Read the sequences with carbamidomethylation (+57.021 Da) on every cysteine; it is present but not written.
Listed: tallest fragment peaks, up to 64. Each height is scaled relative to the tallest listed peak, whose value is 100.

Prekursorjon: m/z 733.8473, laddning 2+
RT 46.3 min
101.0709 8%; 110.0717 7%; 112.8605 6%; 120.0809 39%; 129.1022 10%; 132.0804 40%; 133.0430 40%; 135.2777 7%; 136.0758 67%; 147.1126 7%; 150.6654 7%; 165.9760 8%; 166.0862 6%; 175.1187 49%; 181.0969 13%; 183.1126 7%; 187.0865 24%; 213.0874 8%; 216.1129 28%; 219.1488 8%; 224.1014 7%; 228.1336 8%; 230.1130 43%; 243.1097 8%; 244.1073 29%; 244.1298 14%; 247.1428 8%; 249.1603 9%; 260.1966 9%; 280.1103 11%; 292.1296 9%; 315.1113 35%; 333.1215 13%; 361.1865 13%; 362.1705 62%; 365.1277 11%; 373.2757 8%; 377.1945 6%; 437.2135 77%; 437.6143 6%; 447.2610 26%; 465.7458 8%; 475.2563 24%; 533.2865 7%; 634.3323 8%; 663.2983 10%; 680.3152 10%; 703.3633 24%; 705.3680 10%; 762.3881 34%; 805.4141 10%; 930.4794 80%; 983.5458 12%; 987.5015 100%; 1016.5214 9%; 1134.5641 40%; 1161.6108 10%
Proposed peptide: ATCFGPAGATGVMAR, 0.99
Chemical formula: C61H99N19O19S2
Error: -0.4 ppm
Matched intensity: 44%
Bonds covered: 9 of 14
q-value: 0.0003
Residues the ladder does not order: A1-C3, P6-A7, G11-V12, M13-A14
Peak annotations:
| m/z | ion |
|---|---|
| 175.12 | y1 |
| 377.19 | y3 |
| 533.29 | y5 |
| 634.33 | y6 |
| 705.37 | y7 |
| 762.39 | y8 |
| 930.48 | y10 |
| 465.75 | y10²⁺ |
| 987.50 | y11 |
| 1134.56 | y12 |
| 333.12 | b3 |
| 315.11 | b3-H2O |
| 230.11 | int(GAT) |
| 365.13 | int(CFG) |
| 120.08 | immonium F |
| 133.04 | immonium C(cam) |

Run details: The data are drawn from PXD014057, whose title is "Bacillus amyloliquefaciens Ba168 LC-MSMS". The material is from Bacillus amyloliquefaciens. Shotgun proteomic profiling of the secreted proteins of the biocontrol strain Bacillus amyloliquefaciens Ba168 to identify antimicrobial proteins active against apple blue mold (Penicillium expansum). A single culture supernatant protein sample was analysed; no comparative groups. Sample details: strain: Ba168 (CGMCC 6462); material: culture supernatant proteins; medium: inorganic nitrogen medium (glucose, ammonium sulfate); time: 72 h; extract: ammonium sulfate precipitate, tryptic digest. Proteolysis: trypsin. Note that the instrument was Q Exactive.